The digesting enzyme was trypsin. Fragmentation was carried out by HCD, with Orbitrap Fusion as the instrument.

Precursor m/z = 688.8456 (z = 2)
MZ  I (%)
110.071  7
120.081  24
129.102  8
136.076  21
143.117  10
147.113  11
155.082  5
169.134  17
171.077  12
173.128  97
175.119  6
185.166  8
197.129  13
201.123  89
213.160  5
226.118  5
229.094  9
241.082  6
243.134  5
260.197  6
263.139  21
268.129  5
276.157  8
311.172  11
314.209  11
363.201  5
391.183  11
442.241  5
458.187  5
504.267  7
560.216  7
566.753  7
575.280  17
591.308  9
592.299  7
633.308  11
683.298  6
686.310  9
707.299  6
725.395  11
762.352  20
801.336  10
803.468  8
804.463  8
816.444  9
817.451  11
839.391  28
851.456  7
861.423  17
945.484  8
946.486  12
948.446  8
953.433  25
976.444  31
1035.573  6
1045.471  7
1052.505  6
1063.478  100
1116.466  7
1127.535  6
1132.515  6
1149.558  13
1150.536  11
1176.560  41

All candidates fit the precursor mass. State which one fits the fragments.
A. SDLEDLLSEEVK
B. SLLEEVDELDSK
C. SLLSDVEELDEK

It's C: SLLSDVEELDEK. Per candidate, the matched b and y ions number 5 for A, 6 for B and 12 for C.

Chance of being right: 0.99
Marked peaks: y1-H2O at 129.102, y1 at 147.113, a2 at 173.128, b2 at 201.123, EL internal at 243.134, y2 at 276.157, b3 at 314.209, y3 at 391.183, y4 at 504.267, y5 at 633.308, y6 at 762.352, y7 at 861.423, y8 at 976.444, y9-H2O at 1045.471, y9 at 1063.478, y10 at 1176.560